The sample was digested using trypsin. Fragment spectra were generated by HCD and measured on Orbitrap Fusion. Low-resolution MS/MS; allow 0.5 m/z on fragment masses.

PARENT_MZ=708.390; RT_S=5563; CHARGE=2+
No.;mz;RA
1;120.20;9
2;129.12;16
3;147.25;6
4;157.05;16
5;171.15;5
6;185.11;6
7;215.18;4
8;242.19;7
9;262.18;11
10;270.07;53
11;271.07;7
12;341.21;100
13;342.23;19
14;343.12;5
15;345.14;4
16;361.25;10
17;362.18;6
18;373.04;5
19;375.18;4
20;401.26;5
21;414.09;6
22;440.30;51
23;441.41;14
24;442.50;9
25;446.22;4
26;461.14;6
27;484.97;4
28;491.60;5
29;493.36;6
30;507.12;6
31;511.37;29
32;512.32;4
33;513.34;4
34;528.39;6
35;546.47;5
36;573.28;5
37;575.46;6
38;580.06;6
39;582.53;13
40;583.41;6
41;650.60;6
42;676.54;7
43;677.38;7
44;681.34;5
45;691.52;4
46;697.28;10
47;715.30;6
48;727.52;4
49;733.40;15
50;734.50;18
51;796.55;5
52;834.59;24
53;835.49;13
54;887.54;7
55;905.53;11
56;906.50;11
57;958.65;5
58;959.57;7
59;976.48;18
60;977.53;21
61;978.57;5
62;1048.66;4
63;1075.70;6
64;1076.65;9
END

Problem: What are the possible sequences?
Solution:
1. [Carbamyl]-LIAVAATGTDVVDK, 0.90

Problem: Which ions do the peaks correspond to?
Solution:
129.12  a1 or y1-H2O
147.25  y1
157.05  b1
242.19  a2
262.18  y2
270.07  b2
341.21  b3
361.25  y3
440.30  b4
441.41  b4 iso1
493.36  b5-H2O
511.37  b5
512.32  b5 iso1
575.46  y5
582.53  b6
583.41  b6 iso1
715.30  y7-H2O
733.40  y7
834.59  y8
835.49  y8 iso1
887.54  y9-H2O
905.53  y9
959.57  y10-NH3
976.48  y10
1075.70  y11

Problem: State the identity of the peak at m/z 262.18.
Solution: At m/z 262.18: y2, corresponding to the last 2 residues (DK), charge 1+.

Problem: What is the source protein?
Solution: D-2-hydroxyacid dehydrogenase (KEC54_10190, A0AAX3WJW5), residues 68 to 81 (other genes whose proteins hold it: 1).

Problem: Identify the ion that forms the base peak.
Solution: The ion b3 gives the peak at m/z 341.21; it corresponds to the first 3 residues (LIA), charge 1+.